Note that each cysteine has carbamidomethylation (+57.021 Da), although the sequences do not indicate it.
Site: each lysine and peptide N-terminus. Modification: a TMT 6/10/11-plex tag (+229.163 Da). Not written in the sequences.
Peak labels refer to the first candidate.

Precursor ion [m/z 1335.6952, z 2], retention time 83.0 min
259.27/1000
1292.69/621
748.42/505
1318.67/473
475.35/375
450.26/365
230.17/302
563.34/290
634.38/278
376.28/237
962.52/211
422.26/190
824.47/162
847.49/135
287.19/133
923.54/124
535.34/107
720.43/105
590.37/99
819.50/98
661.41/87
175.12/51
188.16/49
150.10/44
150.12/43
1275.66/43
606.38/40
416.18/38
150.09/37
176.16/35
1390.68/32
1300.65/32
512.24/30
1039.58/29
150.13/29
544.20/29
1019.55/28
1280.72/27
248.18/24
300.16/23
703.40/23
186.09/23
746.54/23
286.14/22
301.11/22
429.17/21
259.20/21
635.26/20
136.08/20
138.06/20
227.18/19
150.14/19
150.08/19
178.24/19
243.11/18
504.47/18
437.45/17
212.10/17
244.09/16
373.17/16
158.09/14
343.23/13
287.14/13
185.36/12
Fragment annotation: 376.28 is y1, 475.35 is y2, 590.37 is y3, 661.41 is y4, 824.47 is y5, 923.54 is y6, 287.19 is b1, 450.26 is b2, 563.34 is b3, 634.38 is b4, 748.42 is b5, 847.49 is b6, 962.52 is b7, 1019.55 is b8, 1275.66 is b10, 1390.68 is b11, 259.20 is a1, 422.26 is a2, 535.34 is a3, 606.38 is a4, 720.43 is a5, 819.50 is a6, 158.09 is int(AN-28), 186.09 is int(AN), 244.09 is int(QD), 286.14 is int(ADV), 301.11 is int(N[Deamidated]GQ), 429.17 is int(N[Deamidated]GQQ), 136.08 is Y immonium, 230.17 is cleaved tag
Best match: GYLANVN[Deamidated]GQQDIQDVYADVK as its M+1 isotope
Match probability: 90%
Modifications: deamidation on N7 | Intensity explained: 59% | Bond coverage: 16 of 19 | Source protein: Adenylate kinase (adk, P16304) | Taxon: Bacillus subtilis | Neutral mass: 2669.376 Da (M+1 peak)

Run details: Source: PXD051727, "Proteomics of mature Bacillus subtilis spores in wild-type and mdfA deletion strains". The sample was sourced from Bacillus subtilis PY79. Sample details: strain: PY79; material: mature spores; extract: high pH reversed-phase peptide fraction; fraction: 3. Digestion was done with trypsin. Spectrometer: Orbitrap Fusion.